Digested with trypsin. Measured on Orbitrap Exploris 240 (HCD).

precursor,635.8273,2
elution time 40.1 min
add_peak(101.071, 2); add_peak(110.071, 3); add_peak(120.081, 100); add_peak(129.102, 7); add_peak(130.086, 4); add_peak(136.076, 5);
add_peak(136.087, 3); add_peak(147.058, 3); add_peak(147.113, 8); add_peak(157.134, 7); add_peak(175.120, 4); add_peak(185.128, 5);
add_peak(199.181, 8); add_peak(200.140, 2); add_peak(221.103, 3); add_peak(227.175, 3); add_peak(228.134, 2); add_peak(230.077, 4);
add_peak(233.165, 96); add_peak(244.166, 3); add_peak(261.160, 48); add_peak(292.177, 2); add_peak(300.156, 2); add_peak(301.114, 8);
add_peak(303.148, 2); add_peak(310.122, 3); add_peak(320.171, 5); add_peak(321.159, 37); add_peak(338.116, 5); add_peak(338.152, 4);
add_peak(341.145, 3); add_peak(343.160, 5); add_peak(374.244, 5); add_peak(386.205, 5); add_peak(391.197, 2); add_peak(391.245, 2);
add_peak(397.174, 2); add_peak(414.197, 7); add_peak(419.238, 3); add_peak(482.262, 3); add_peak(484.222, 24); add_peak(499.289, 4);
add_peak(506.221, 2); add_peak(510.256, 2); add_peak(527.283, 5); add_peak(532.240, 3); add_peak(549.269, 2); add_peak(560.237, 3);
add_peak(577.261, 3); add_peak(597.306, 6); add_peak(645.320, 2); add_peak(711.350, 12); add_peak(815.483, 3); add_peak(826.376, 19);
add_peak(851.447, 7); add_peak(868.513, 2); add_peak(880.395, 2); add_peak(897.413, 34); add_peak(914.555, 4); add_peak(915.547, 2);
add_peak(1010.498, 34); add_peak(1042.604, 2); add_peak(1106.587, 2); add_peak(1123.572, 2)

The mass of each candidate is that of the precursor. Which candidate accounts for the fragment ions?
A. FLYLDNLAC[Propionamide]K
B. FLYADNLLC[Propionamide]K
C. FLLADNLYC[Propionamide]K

Choice C, FLLADNLYC[Propionamide]K.

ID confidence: 90%
Assignments:
- F immonium, 120.081
- y1-H2O, 129.102
- y1-NH3, 130.086
- Y immonium, 136.076
- y1, 147.113
- int. LA-CO, 157.134
- int. LA, 185.128
- int. LL-CO, 199.181
- int. NL-CO, 200.140
- int. LL, 227.175
- int. NL, 228.134
- int. DN, 230.077
- a2, 233.165
- b2, 261.160
- int. LAD, 300.156
- int. ADN, 301.114
- y2-H2O, 303.148
- int. YC[Propionamide]-CO, 310.122
- y2, 321.159
- int. YC[Propionamide], 338.116
- int. DNL, 343.160
- b3, 374.244
- int. NLY, 391.197
- int. LADN, 414.197
- y3, 484.222
- int. DNLY, 506.221
- y4, 597.306
- y5, 711.350
- y6, 826.376
- y7-NH3, 880.395
- y7, 897.413
- y8, 1010.498
- y9, 1123.572